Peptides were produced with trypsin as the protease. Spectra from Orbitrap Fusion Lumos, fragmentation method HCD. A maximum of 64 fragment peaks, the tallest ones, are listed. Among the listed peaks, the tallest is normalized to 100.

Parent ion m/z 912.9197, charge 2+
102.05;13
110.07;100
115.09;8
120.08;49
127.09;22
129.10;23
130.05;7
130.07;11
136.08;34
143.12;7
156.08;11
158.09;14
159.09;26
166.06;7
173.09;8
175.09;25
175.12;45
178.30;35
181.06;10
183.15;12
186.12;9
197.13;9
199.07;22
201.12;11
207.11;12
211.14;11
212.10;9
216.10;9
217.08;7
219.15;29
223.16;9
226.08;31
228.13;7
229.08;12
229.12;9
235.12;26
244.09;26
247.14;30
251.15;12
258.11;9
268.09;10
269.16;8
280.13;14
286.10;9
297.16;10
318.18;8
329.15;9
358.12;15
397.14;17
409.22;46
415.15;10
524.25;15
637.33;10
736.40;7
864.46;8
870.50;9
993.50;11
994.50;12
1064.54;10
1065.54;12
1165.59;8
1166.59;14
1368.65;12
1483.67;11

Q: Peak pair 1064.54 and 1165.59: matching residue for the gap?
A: With a residue mass of 101.05, threonine (T) matches the gap of 101.05.

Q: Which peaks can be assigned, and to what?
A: y1+ +R 175.12, y3+ +SF 409.22, y4+ +D 524.25, y5+ +I 637.33, y6+ +V 736.40, y7+ +Q 864.46, y8+ +E 993.50, y9+ +A 1064.54, y10+ +T 1165.59, b2+ +EN 244.09, y1-NH3+ 158.09, b2-H2O+ 226.08, a1+ 102.05, a2+ 216.10, internal NVD 329.15, immonium F 120.08, y8+ M+1 994.50, y9+ M+1 1065.54

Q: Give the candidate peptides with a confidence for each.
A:
1. ENVDSDTAEQVIDSFR: confident, 99%

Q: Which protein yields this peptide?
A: F-actin cross-linking protein (O3P69_020108, A0AAW0TJS5), residues 818 to 833.

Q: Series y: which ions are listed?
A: y1, y3, y4, y5, y6, y7, y8, y9 and y10.